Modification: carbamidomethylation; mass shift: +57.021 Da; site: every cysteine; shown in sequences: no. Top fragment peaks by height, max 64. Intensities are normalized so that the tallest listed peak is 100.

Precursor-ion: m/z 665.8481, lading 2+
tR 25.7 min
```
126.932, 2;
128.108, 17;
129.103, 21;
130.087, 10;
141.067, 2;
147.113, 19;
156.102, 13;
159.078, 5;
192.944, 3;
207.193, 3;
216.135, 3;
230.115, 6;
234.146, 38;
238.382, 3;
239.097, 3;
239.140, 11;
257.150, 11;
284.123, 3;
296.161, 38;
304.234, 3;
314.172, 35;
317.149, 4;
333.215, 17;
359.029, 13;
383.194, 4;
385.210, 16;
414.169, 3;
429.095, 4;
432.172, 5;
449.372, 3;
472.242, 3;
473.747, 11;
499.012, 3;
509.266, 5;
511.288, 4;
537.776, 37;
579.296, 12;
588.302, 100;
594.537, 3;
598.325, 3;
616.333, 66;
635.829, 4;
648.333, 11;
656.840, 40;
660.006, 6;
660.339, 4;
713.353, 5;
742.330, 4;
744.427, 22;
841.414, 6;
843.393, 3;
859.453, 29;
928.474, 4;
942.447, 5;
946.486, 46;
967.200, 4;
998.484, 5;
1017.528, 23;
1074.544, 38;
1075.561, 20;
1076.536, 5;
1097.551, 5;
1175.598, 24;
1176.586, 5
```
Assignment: (+42.01)-LTGASDKPGEVSK, probability 0.99
Modifications: acetylation on the N-terminus
Elemental formula: C56H95N15O22
Calculated monoisotopic mass: 1329.6776 Da
Intensity explained: 85%
Bond coverage: 10 of 12
Source protein: Gamma-butyrobetaine dioxygenase (BBOX1, O75936)
Residues whose order the peaks leave open: P8-E10
Assignments:
  588.302 y12^2
  616.333 y6
  946.486 y9
  656.840 parent-H2O^2
  234.146 y2
  296.161 b3-H2O
  1074.544 y11
  537.776 y11^2
  314.172 b3
  859.453 y8
  1175.598 y12
  1017.528 y10
  744.427 y7
  129.103 y1-H2O
  147.113 y1
  333.215 y3
  128.108 a1
  385.210 b4
  156.102 b1
  579.296 y12-H2O^2
  239.140 b2-H2O
  473.747 y9^2
  257.150 b2
  130.087 y1-NH3
  230.115 internal TGA
  1097.551 b11
  998.484 b10
  159.078 internal TG
  509.266 y10^2
  383.194 internal PGEV
  317.149 internal TGAS
  928.474 y9-H2O
  598.325 y6-H2O
  284.123 internal PGE
  216.135 y2-H2O
  472.242 b5
  141.067 internal TG-H2O

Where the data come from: The sample was taken from Homo sapiens. The proteins were cleaved with trypsin. Fragmentation was carried out by HCD.